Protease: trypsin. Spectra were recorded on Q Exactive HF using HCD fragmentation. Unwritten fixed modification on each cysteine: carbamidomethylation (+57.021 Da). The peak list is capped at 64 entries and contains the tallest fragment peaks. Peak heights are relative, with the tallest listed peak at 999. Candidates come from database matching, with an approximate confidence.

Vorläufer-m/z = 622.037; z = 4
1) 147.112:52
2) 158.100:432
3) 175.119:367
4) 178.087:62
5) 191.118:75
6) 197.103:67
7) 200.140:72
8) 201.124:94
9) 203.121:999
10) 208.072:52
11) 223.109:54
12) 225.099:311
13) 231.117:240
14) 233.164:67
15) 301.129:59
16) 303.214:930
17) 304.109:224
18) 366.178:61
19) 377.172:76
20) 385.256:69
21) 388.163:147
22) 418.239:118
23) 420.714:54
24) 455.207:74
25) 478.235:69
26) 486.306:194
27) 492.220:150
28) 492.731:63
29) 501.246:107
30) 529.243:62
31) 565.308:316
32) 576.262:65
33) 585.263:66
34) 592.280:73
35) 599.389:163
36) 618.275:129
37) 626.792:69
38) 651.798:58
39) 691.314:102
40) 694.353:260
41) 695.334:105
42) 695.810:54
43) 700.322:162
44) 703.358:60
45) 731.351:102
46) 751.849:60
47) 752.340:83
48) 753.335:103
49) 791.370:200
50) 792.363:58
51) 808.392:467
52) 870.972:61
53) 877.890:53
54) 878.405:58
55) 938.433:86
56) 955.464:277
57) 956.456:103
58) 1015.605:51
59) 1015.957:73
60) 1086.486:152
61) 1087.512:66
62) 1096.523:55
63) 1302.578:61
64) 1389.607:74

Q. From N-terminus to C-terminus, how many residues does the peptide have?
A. The peptide is 20 residues long.

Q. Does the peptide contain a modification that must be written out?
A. No, none.

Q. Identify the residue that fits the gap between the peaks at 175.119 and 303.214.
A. The spacing comes out at 128.095. That corresponds to lysine (K), residue mass 128.095.

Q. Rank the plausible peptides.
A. MVSHYIHDLSSEMFNEFDKR
P(correct): 0.99
Other possibilities: none

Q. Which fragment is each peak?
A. 175.119 (y1), 197.103 (internal SH-CO), 201.124 (internal LS), 203.121 (a2), 225.099 (internal SH), 231.117 (b2), 301.129 (internal HY), 303.214 (y2), 366.178 (b6++), 388.163 (internal SHY), 418.239 (y3), 455.207 (b4), 478.235 (y7++), 492.220 (b8++), 501.246 (internal SHYI), 529.243 (internal YIHD), 565.308 (y4), 592.280 (b10++), 618.275 (b5), 626.792 (b11-H2O++), 651.798 (y10++), 691.314 (b12-H2O++), 694.353 (y5), 700.322 (b12++), 703.358 (a6), 731.351 (b6), 751.849 (y12++), 752.340 (y18+++), 791.370 (y6-NH3), 808.392 (y6), 877.890 (y14++), 938.433 (y7-NH3), 955.464 (y7), 1015.957 (y16++), 1086.486 (y8), 1096.523 (b9), 1302.578 (y10), 1389.607 (y11)

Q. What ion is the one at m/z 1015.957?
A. The identity of the m/z 1015.957 peak is y16++: the last 16 residues (YIHDLSSEMFNEFDKR), charge 2+.

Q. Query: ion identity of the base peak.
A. m/z: 203.121 | Ion: a2 | Description: the first 2 residues (MV), charge 1+, minus CO

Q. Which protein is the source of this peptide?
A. Prolactin (PRL, P01239), residues 54 to 73 (other genes whose proteins hold it: 1).